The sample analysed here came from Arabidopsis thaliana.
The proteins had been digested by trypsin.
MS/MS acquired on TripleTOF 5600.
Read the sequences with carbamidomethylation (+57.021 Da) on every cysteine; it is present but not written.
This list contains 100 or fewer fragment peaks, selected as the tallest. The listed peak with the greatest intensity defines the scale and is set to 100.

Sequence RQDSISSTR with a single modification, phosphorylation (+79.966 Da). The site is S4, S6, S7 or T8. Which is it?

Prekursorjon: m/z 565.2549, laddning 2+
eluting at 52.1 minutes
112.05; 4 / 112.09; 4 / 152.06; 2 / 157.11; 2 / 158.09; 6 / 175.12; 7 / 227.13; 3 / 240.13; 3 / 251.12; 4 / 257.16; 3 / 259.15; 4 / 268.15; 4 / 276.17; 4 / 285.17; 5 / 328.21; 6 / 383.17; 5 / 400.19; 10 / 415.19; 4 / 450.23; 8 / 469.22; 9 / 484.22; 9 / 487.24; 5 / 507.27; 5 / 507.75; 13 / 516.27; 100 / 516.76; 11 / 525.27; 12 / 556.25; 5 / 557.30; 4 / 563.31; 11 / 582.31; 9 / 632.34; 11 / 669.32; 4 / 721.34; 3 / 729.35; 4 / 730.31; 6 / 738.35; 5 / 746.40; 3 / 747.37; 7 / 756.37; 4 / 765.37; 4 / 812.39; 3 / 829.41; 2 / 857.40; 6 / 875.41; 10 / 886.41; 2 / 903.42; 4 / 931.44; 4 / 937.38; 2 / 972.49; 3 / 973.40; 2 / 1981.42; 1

y4 at 450.23 and y5 at 563.31: consistent with S4, not with S6. S4 accounts for y4 at 450.23 and y5 at 563.31, which S7 cannot do. Placement on S4 fits y2 at 276.17, y4 at 450.23 and y5 at 563.31; placement on T8 does not. S4 carries the modification: RQDS[Phospho]ISSTR.

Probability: 0.99
Assigned peaks:
  157.11 y1-H2O
  158.09 y1-NH3
  175.12 y1
  276.17 y2
  285.17 b2
  383.17 b3-NH3
  400.19 b3
  450.23 y4
  469.22 b4-H3PO4
  516.27 p-H3PO4++
  556.25 p-H2O++
  563.31 y5
  632.34 y6-H3PO4
  669.32 b6-H3PO4
  730.31 y6
  747.37 y7-H3PO4
  756.37 b7-H3PO4
  857.40 b8-H3PO4
  875.41 y8-H3PO4
  937.38 b8-H2O
  973.40 y8